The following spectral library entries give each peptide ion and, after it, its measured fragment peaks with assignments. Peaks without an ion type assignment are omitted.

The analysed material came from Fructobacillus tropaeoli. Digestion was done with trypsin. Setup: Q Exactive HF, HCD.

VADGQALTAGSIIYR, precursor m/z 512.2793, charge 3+
60.0451;4.6 [imm S]
72.0813;70.8 [imm V]
74.0605;18.4 [imm T]
84.0448;6.5 [imm Q-NH3]
86.0968;100.0 [imm L/I]
101.0711;6.6 [imm Q]
129.0658;2.9 [int AG]
136.0757;14.1 [imm Y]
143.1178;19.4 [a2]
145.0970;9.9 [int TA-CO]
155.0819;2.3 [int TA-H2O]
158.0921;2.5 [y1-NH3]
171.1126;13.8 [b2]
173.0557;2.5 [int DG]
173.0924;5.0 [int TA]
173.1277;3.6 [int SI-CO]
175.1187;13.6 [y1]
186.0878;4.9 [int GQ]
197.1278;2.8 [int LT-H2O]
201.1230;3.2 [int SI]
215.1384;2.8 [int LT]
257.1239;4.4 [int GQA]
258.1451;2.6 [a3]
286.1382;3.1 [b3]
301.1121;8.7 [int DGQ]
321.1560;5.2 [y2-NH3]
338.1821;8.6 [y2]
372.1499;7.1 [int ADGQ]
451.2666;21.5 [y3]
471.2193;4.6 [b5]
525.2310;2.5 [b6-NH3]
542.2563;6.8 [b6]
564.3478;7.1 [y4]
651.3840;5.7 [y5]
708.4019;18.0 [y6]
779.4391;6.8 [y7]
880.4864;3.2 [y8]
Match confidence: 99%

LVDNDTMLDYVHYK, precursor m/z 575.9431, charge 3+
72.0813;34.0 [imm V]
74.0605;7.2 [y1^2]
84.0810;8.5 [imm K-NH3]
86.0968;100.0 [imm L/I]
87.0554;2.4 [imm N]
88.0398;5.6 [imm D]
104.0532;11.1 [imm M]
110.0714;7.4 [imm H]
129.1022;16.5 [y1-H2O]
130.0866;5.7 [y1-NH3]
136.0758;4.2 [imm Y]
147.1127;9.1 [y1]
185.1645;35.9 [a2]
213.1591;7.2 [b2]
215.1017;1.6 [int VD]
229.1163;1.6 [int LD]
230.0763;7.4 [int DN]
301.1291;3.1 [int HY]
310.1743;6.2 [y2]
345.1029;2.3 [int DND]
400.1974;2.4 [int YVH]
446.1502;3.4 [int DNDT]
447.2352;10.2 [y3]
546.3052;2.5 [y4]
709.3646;2.5 [y5]
824.3963;1.8 [y6]
Match confidence: 99%